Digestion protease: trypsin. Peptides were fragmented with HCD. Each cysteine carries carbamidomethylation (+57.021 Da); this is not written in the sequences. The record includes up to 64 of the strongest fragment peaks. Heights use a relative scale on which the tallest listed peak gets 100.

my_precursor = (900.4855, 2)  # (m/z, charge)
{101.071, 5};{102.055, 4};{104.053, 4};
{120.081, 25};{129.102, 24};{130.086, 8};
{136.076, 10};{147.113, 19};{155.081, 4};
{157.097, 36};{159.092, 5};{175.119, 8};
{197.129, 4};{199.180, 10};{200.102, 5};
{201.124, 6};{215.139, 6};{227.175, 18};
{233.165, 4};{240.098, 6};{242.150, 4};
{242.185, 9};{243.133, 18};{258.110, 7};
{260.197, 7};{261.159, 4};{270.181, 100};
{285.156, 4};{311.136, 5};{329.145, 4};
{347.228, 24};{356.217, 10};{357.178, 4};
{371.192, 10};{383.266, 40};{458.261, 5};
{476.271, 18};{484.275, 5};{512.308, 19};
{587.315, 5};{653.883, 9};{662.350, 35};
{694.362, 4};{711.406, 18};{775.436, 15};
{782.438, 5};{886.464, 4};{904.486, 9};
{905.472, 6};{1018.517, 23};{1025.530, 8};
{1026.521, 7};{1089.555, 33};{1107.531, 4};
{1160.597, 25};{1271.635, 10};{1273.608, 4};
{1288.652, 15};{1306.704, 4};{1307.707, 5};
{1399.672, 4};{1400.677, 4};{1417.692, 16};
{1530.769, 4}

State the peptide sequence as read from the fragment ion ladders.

For the precursor at m/z 900.4855 in charge state 2+, the neutral mass is 1798.956 Da.

y ladder, starting at 19.018 for water plus a proton, read from the C-terminus:
y1 147.113: +128.095 = K
y2 260.197: +113.084 = L/I
y3 347.228: +87.031 = S
y4 476.271: +129.043 = E
y5 662.350: +186.079 = W
y6 775.436: +113.086 = L/I
y8 1018.517: +243.081 = a mass that would fit D + Q, or E + N, or G + W
y9 1089.555: +71.038 = A
y10 1160.597: +71.042 = A
y11 1288.652: +128.055 = Q
y12 1417.692: +129.040 = E
y13 1530.769: +113.077 = L/I
Spacing between the final y ion and MH+: 269.19 = a mass that would fit L/I + R

The b ladder begins at 1.007 (a proton) and is read from the N-terminus:
b ion 157.097: +156.090 = a mass that would fit R, or G + V
b ion 270.181: +113.084 = L/I
b ion 383.266: +113.085 = L/I
b ion 512.308: +129.042 = E
b ion 711.406: +199.098 = a mass that would fit A + Q
b ion 782.438: +71.032 = A
b ion 1025.530: +243.092 = a mass that would fit D + Q, or E + N, or G + W

That gives (156.090 Da)LLEQAA(243.092 Da)LWESLK; these steps do not settle the rest. Mass does not tell L from I, so L stands for either.

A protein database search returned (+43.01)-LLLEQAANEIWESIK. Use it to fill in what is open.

Gap 156.090 -> (+43.01)-L (156.090)
Gap 243.092 -> NE (243.086)
Its calculated mass is 1798.947 Da, and the precursor gives 1798.956.

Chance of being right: 99%
Peak assignments:
270.181,b2
383.266,b3
157.097,b1
662.350,y5
1089.555,y9
1160.597,y10
129.102,a1
347.228,y3
1018.517,y8
147.113,y1
512.308,b4
711.406,b6
227.175,int. LL
476.271,y4
243.133,int. LE
1417.692,y12
1288.652,y11
775.436,y6
371.192,int. LEQ
199.180,int. LL-CO
356.217,int. LLE
1271.635,y11-NH3
242.185,a2
1025.530,b9
130.086,y1-NH3
260.197,y2
258.110,int. EQ
240.098,int. EQ-H2O
215.139,int. LE-CO
201.124,int. SI
311.136,int. EQA-H2O
159.092,immonium W
484.275,int. LLEQ
200.102,int. QA
458.261,y4-H2O
782.438,b7
101.071,immonium Q
1400.677,y12-NH3
1399.672,y12-H2O
1530.769,y13
886.464,y7-H2O
329.145,int. EQA
102.055,immonium E
357.178,int. NEI